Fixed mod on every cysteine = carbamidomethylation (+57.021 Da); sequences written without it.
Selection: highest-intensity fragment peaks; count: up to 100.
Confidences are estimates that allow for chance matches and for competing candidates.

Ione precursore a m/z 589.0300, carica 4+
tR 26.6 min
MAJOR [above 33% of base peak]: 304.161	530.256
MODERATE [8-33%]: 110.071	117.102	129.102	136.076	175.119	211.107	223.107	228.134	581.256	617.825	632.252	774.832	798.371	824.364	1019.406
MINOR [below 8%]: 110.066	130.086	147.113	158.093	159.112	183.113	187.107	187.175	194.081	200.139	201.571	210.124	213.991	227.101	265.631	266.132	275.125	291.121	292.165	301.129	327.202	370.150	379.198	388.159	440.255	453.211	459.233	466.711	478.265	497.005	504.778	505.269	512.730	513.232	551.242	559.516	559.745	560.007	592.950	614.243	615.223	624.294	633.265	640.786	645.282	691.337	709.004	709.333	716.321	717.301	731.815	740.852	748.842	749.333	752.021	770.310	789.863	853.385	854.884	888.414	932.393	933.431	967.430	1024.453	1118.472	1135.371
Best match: YPGLM(ox)KVSYHHGNHADPEER
How sure: probable, 90%
Alternative assignments: nothing close
Monoisotopic mass: 2352.0706 Da
Mass error: +8.6 ppm
Matched intensity: 51%
Backbone bonds with an ion: 12 of 19
Stretches of unproven order: Y1-M5, S8-H10, P17-E18
Marked peaks: [(530.256, "y4"), (304.161, "y2"), (774.832, "y13^2"), (136.076, "imm. Y"), (175.119, "y1"), (824.364, "y14^2"), (110.071, "imm. H"), (581.256, "y10^2"), (513.232, "y4-NH3"), (716.321, "y6"), (645.282, "y5"), (478.265, "int. KVSY"), (1024.453, "y9"), (888.414, "y15^2"), (301.129, "int. YH"), (853.385, "y7"), (370.150, "int. SYH-H2O"), (967.430, "y8"), (512.730, "y9^2"), (187.107, "int. VS"), (275.125, "int. HH"), (265.631, "y4^2"), (640.786, "y11-H2O^2"), (388.159, "int. SYH"), (227.101, "int. PE"), (159.112, "int. VS-CO"), (158.093, "y1-NH3")]

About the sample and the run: The sample was sourced from Homo sapiens. Fragmentation: HCD.